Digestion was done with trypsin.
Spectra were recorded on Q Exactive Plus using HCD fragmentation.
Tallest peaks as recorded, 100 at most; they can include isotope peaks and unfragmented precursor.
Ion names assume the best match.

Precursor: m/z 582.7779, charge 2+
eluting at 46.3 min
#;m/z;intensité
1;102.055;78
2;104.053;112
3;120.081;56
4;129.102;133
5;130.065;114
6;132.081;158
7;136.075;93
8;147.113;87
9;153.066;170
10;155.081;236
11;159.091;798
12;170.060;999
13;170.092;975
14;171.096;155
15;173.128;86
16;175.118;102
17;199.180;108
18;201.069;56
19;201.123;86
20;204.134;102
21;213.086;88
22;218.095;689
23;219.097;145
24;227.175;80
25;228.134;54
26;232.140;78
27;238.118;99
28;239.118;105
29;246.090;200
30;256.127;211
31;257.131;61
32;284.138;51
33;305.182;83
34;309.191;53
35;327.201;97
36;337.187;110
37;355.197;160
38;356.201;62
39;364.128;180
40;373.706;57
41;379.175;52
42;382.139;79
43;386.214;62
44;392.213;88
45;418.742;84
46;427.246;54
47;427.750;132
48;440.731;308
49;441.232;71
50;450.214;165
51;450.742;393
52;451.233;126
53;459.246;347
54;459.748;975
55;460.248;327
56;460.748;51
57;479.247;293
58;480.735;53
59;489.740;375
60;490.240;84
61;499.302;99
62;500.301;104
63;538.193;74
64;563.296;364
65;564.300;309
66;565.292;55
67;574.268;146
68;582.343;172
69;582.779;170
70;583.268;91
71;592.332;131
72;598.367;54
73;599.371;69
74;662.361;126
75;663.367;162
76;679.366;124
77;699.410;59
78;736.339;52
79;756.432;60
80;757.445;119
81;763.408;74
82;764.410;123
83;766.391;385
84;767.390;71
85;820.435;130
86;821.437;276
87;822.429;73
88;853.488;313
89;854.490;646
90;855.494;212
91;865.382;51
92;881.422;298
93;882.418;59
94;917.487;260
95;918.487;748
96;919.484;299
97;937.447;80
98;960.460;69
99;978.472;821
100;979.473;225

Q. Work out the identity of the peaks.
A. 978.472 = y10+; 159.091 = W immonium; 766.391 = y8+; 489.740 = y10++; 881.422 = y9+; 479.247 = y5+; 979.473 = y10+ isotope; 582.779 = parent++; 574.268 = parent-NH3++; 129.102 = y1-H2O+; 592.332 = y6+; 679.366 = y7+; 204.134 = y2+; 392.213 = y4+; 147.113 = y1+; 490.240 = y10++ isotope; 305.182 = y3+; 767.390 = y8+ isotope; 960.460 = y10-H2O+; 882.418 = y9+ isotope; 480.735 = y10-H2O++; 284.138 = b2+

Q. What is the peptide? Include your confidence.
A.
  WPDSSISSTGK (99%)
Probably co-isolated: NMPGTVIAM[Oxidation]GR (2+), giving 175.118 = y1+; 232.140 = y2+; 246.090 = b2+; 379.175 = y3+; 450.214 = y4+; 563.296 = y5+; 662.361 = y6+; 763.408 = y7+; 820.435 = y8+; 917.487 = y9+